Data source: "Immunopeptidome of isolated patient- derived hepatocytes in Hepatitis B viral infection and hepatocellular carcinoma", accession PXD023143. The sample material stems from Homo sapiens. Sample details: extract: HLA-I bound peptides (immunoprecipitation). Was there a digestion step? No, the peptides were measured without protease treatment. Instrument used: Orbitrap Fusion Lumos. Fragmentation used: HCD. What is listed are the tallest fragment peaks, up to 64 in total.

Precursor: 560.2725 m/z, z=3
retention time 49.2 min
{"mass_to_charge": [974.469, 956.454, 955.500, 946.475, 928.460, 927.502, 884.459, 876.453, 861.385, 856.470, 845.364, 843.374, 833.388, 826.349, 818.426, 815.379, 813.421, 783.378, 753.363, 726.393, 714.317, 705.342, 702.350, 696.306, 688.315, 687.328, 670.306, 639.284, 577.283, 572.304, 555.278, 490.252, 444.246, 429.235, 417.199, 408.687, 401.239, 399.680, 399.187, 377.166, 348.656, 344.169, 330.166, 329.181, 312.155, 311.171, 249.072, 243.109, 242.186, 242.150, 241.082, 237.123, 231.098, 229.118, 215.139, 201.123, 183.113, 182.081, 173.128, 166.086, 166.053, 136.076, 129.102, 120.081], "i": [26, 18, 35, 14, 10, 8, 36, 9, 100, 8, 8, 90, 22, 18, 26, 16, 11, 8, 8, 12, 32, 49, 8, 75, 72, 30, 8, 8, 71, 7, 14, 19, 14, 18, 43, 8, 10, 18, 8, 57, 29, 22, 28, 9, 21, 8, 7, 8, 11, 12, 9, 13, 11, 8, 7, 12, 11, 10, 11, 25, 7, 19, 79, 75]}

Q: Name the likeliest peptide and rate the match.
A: EEQRNGFIQSLKDD
Certainty: firm, 99%

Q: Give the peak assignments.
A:
m/z 120.081: immonium F
m/z 173.128: internal-SL-CO
m/z 183.113: internal-SL-H2O
m/z 201.123: internal-SL
m/z 231.098: a2
m/z 241.082: b2-H2O
m/z 242.150: internal-IQ
m/z 242.186: internal-LK
m/z 249.072: y2
m/z 311.171: internal-IQS-H2O
m/z 329.181: internal-IQS
m/z 344.169: y6-H2O++
m/z 348.656: b6-H2O++
m/z 377.166: y3
m/z 444.246: internal-SLKD
m/z 490.252: y4
m/z 577.283: y5
m/z 639.284: b5-H2O
m/z 687.328: y6-H2O
m/z 688.315: y6-NH3
m/z 696.306: b6-H2O
m/z 702.350: y12-NH3++
m/z 705.342: y6
m/z 714.317: b6
m/z 818.426: y7
m/z 833.388: a7
m/z 843.374: b7-H2O
m/z 861.385: b7
m/z 946.475: a8
m/z 956.454: b8-H2O
m/z 974.469: b8

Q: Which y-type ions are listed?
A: y2, y3, y4, y5, y6 and y7.

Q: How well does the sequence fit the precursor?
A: Theoretical m/z 560.2726; mass error -0.1 ppm.